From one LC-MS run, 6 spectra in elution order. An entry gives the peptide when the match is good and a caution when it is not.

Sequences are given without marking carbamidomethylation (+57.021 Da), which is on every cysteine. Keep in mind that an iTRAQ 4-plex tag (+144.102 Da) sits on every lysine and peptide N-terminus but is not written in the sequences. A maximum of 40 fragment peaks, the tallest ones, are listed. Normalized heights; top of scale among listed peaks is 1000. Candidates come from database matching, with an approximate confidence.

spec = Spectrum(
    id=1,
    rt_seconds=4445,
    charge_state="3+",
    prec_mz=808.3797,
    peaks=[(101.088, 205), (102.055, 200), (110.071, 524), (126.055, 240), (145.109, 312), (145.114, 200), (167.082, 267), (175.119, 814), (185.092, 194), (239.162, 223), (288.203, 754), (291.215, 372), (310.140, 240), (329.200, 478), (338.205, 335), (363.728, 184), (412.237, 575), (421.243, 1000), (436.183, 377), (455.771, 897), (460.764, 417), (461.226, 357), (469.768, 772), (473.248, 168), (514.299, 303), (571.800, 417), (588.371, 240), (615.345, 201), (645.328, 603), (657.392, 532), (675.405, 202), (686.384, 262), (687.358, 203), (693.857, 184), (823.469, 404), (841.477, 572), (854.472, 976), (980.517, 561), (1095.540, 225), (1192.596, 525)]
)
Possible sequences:
1. GNKSPS(ph)PPPDGS(ph)PAATPEIR (85%)
2. GNKS(ph)PSPPPDGS(ph)PAATPEIR (10%)
Calculated mass: 2422.1175 Da; Error: -0.1 ppm; Protein match: Myc box-dependent-interacting protein 1 (Bin1, O08539); Organism: Mus musculus
Marked peaks for the first candidate: 102.06 imm(E); 145.11 whole tag; 167.08 internal-SP-H2O; 175.12 y1; 185.09 internal-SP; 288.20 y2; 310.14 internal-PPD; 329.20 b4-H2O^2+; 338.21 b4^2+; 421.24 b6-H3PO4^2+; 461.23 b6-H2O^2+; 469.77 b7-H3PO4^2+; 514.30 y4; 588.37 b3; 615.35 y5; 645.33 y13-H3PO4^2+; 657.39 b4-H2O; 675.41 b4; 686.38 y6; 693.86 y14-H3PO4^2+; 841.48 b6-H3PO4; 854.47 y8; 980.52 y10-H3PO4; 1095.54 y11-H3PO4; 1192.60 y12-H3PO4

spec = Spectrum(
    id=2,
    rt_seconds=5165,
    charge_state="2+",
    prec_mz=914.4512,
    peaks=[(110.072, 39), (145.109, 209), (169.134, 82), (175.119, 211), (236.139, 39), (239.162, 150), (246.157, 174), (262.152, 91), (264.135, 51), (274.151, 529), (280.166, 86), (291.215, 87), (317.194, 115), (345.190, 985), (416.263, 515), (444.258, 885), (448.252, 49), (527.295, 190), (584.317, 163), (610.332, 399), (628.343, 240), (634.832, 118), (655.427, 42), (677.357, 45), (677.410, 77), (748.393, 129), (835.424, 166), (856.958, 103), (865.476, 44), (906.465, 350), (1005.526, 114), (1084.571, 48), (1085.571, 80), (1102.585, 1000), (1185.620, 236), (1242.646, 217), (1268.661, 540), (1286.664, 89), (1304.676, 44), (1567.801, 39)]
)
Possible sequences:
1. EAVT(ph)TPVASATQSVSR (60%)
2. EAVTT(ph)PVASATQSVSR (35%)
Protein match: Retinoblastoma-like protein 1 (Rbl1, Q64701); Organism: Mus musculus
Marked peaks for the first candidate: 145.11 whole tag; 175.12 y1; 246.16 a1; 262.15 y2; 274.15 b1; 317.19 a2; 345.19 b2; 416.26 a3; 444.26 b3; 448.25 y4; 527.30 b4-H3PO4; 628.34 b5-H3PO4; 677.36 y6; 748.39 y7; 835.42 y8; 906.47 y9; 1005.53 y10; 1084.57 y11-H2O; 1102.59 y11; 1185.62 y12-H2O; 1286.66 y13-H3PO4

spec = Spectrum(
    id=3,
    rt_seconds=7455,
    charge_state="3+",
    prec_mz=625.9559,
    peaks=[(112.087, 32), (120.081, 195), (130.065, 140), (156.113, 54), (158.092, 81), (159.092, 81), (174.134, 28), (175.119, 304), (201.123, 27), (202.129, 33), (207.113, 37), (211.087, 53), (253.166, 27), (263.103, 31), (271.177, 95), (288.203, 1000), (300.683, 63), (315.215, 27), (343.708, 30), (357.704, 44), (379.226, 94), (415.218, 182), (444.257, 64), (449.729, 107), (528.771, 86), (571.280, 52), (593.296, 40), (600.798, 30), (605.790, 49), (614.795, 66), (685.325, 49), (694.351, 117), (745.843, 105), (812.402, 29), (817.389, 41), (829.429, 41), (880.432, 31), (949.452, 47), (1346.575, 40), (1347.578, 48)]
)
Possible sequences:
1. GLERNDS(ph)WGSFDLR (99%)
Calculated mass: 1874.8434 Da; Error: +1.3 ppm; Protein match: FMR1-interacting protein NUFIP2 (Nufip2, Q5F2E7); Organism: Mus musculus
Marked peaks: 112.09 imm(R-NH3); 120.08 imm(F); 158.09 y1-NH3; 159.09 imm(W); 174.13 a1; 175.12 y1; 202.13 b1; 263.10 internal-FD; 271.18 y2-NH3; 288.20 y2; 300.68 b4^2+; 315.22 b2; 357.70 b5^2+; 415.22 b6^2+; 444.26 b3; 449.73 b7-H3PO4^2+; 571.28 b9-H3PO4^2+; 593.30 precursor-H3PO4^3+; 614.80 b10-H3PO4^2+; 694.35 y6; 745.84 b12-H3PO4^2+; 812.40 b6-NH3; 829.43 b6; 880.43 y7; 949.45 y8-H3PO4

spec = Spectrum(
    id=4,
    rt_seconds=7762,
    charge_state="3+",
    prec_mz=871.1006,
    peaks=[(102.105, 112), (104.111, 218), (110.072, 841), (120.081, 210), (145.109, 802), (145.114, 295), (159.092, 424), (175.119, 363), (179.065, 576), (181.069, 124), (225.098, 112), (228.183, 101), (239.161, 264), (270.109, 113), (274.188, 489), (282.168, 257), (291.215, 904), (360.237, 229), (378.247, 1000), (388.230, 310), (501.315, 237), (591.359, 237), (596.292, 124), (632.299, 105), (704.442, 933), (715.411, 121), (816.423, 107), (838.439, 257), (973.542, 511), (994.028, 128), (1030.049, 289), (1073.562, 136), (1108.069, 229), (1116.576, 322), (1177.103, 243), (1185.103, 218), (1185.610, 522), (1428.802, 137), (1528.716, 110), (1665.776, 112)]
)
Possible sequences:
1. HSSAS(ph)FENVWLRPGDLGGVSK (65%)
2. HSS(ph)ASFENVWLRPGDLGGVSK (15%)
3. HS(ph)SASFENVWLRPGDLGGVSK (15%)
Protein match: Insulin receptor substrate 1 (Irs1, P35569); Organism: Mus musculus
Marked peaks for the first candidate: 110.07 imm(H); 120.08 imm(F); 145.11 whole tag; 159.09 imm(W); 239.16 y3^2+; 270.11 internal-PGD; 274.19 y1-NH3; 282.17 b1; 291.22 y1; 360.24 y2-H2O; 378.25 y2; 591.36 y5; 596.29 b5-H3PO4; 704.44 y6; 838.44 precursor-H3PO4^3+; 973.54 y9; 994.03 y17-H3PO4^2+; 1116.58 y20-H3PO4^2+; 1428.80 y12

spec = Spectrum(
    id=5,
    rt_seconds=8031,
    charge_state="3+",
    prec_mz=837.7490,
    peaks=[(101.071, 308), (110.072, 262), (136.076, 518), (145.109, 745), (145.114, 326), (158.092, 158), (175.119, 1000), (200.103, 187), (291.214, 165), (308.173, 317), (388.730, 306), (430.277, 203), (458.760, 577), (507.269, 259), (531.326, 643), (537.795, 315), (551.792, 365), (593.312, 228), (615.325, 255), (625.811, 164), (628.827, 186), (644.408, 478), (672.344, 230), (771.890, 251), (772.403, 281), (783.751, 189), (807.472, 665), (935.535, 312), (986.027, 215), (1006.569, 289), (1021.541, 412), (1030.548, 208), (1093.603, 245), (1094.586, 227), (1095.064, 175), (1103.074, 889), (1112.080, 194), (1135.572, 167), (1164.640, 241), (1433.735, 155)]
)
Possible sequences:
1. YAGALRAS(ph)GEM(ox)ASAQYITAALR (99%)
Calculated mass: 2510.2111 Da; Error: +5.6 ppm; Protein match: Ubiquitin carboxyl-terminal hydrolase 14 (Usp14, Q9JMA1); Organism: Mus musculus
Marked peaks: 101.07 imm(Q); 136.08 imm(Y); 145.11 whole tag; 158.09 y1-NH3; 175.12 y1; 200.10 internal-AQ; 308.17 b1; 388.73 b6^2+; 430.28 y4; 458.76 b8-H3PO4^2+; 507.27 b4; 531.33 y5; 551.79 b10-H3PO4^2+; 644.41 y6; 807.47 y7; 935.54 y8; 1006.57 y9; 1093.60 y10; 1164.64 y11; 1433.74 y14-CH4SO

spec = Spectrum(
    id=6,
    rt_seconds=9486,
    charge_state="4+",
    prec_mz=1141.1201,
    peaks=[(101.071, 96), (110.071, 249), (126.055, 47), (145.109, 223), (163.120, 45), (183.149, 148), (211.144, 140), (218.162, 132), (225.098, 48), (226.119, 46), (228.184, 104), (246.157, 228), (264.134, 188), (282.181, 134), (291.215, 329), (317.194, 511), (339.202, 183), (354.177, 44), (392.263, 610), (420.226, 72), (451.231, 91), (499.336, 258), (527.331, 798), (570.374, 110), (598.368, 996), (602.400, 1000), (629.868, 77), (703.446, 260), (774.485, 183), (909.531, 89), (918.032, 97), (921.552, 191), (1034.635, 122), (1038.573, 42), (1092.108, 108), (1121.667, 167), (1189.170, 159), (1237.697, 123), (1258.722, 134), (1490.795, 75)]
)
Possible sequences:
1. TAPLAPLQNGPSLASKPSS(ph)PPPPQQFVVQHSLFATPITK (65%)
2. TAPLAPLQNGPSLASKPS(ph)SPPPPQQFVVQHSLFATPITK (15%)
3. anything else (20%)
Protein match: Myocardin-related transcription factor B (Mrtfb, P59759); Organism: Mus musculus
Marked peaks for the first candidate: 101.07 imm(Q); 110.07 imm(H); 145.11 whole tag; 183.15 internal-PL-CO; 211.14 internal-PL; 218.16 a1; 225.10 internal-HS; 226.12 internal-PQ; 246.16 b1; 282.18 internal-APL; 291.22 y1; 317.19 b2; 339.20 internal-PLQ; 354.18 internal-PQQ; 392.26 y2; 420.23 internal-PPPQ; 451.23 internal-PPQQ; 499.34 a4; 527.33 b4; 570.37 a5; 598.37 b5; 602.40 y4; 629.87 y10^2+; 703.45 y5; 774.49 y6; 918.03 b16^2+; 921.55 y7; 1034.64 y8; 1121.67 y9; 1258.72 y10

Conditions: The sample was prepared from Mus musculus. The sample: material: primary astrocytes; extract: singly phosphorylated peptides; fraction: 2. Proteins were digested with trypsin. The experiment used Q Exactive as its mass spectrometer.